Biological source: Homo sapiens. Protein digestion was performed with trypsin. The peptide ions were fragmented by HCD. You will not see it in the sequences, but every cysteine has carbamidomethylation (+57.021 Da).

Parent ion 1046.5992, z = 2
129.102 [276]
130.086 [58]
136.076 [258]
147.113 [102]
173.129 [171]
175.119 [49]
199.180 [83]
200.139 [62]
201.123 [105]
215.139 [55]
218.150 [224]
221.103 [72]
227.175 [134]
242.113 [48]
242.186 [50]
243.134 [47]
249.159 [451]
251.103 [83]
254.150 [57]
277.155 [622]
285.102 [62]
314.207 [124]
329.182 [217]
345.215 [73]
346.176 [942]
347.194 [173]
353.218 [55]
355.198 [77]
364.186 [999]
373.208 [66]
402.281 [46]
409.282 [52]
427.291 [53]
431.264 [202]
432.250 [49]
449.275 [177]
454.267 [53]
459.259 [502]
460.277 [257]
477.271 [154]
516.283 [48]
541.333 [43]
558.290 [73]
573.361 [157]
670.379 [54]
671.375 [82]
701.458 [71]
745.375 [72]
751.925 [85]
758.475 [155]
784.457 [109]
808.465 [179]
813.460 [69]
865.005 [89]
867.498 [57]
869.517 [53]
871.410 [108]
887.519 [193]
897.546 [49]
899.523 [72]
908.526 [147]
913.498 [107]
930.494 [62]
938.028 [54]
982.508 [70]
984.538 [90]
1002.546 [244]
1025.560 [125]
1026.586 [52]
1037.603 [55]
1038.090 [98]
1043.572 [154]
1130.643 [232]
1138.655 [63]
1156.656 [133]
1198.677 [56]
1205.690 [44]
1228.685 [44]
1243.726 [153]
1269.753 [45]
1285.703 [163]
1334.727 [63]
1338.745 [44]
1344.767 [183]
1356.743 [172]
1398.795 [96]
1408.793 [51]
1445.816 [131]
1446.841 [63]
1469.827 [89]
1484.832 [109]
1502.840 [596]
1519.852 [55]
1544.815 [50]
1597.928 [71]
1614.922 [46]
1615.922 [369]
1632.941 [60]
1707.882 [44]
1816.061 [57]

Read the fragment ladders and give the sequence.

Since the precursor at m/z 1046.5992 has charge 2+, its neutral mass is 2091.184 Da.

y ions in order from the C-terminus, measured from water plus a proton (19.018):
y1 147.113: +128.095 = K
y2 218.150: +71.037 = A
y3 347.194: +129.044 = E
y4 460.277: +113.083 = L/I
y5 573.361: +113.084 = L/I
y6 701.458: +128.097 = K
y7 758.475: +57.017 = G
y8 887.519: +129.044 = E
y9 1002.546: +115.027 = D
y10 1130.643: +128.097 = K
y11 1243.726: +113.083 = L/I
y12 1344.767: +101.041 = T
y13 1445.816: +101.049 = T
y14 1502.840: +57.024 = G
y15 1615.922: +113.082 = L/I
From the final y ion to the full peptide (MH+): 476.27 = an unresolved gap

We read the b series from the N-terminus, starting from a proton (1.007):
b2 277.155: +276.148 = a gap, perhaps L/I + Y
b3 364.186: +87.031 = S
b4 477.271: +113.085 = L/I
b ion 1334.727: +857.456 = an unresolved gap

Partial sequence: [276.148]SLLGTTLKDEGKLLEAK. I and L are not distinguished.

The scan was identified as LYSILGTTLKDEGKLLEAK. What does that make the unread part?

- LY: calculated 276.147, observed 276.148
Total: 2091.183 Da calculated, 2091.184 Da from the precursor.

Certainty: secure, 99%
Assignments: [(129.102, "y1-H2O"), (130.086, "y1-NH3"), (136.076, "Imm-Y"), (147.113, "y1"), (199.180, "int. IL-CO"), (200.139, "y2-H2O"), (201.123, "y2-NH3"), (215.139, "int. TL"), (218.150, "y2"), (227.175, "int. IL"), (242.186, "int. LK"), (243.134, "int. LE"), (249.159, "a2"), (251.103, "int. YS"), (277.155, "b2"), (314.207, "int. SIL"), (329.182, "y3-H2O"), (346.176, "b3-H2O"), (347.194, "y3"), (364.186, "b3"), (373.208, "int. LGTT"), (449.275, "a4"), (459.259, "b4-H2O"), (460.277, "y4"), (477.271, "b4"), (573.361, "y5"), (701.458, "y6"), (751.925, "y14^2"), (758.475, "y7"), (808.465, "y15^2"), (865.005, "y16^2"), (869.517, "y8-H2O"), (887.519, "y8"), (899.523, "y17-H2O^2"), (908.526, "y17^2"), (938.028, "b17^2"), (984.538, "y9-H2O"), (1002.546, "y9"), (1037.603, "parent-H2O^2"), (1038.090, "parent-NH3^2"), (1130.643, "y10"), (1243.726, "y11"), (1334.727, "b12"), (1344.767, "y12"), (1445.816, "y13"), (1484.832, "y14-H2O"), (1502.840, "y14"), (1597.928, "y15-H2O"), (1614.922, "b15-H2O"), (1615.922, "y15")]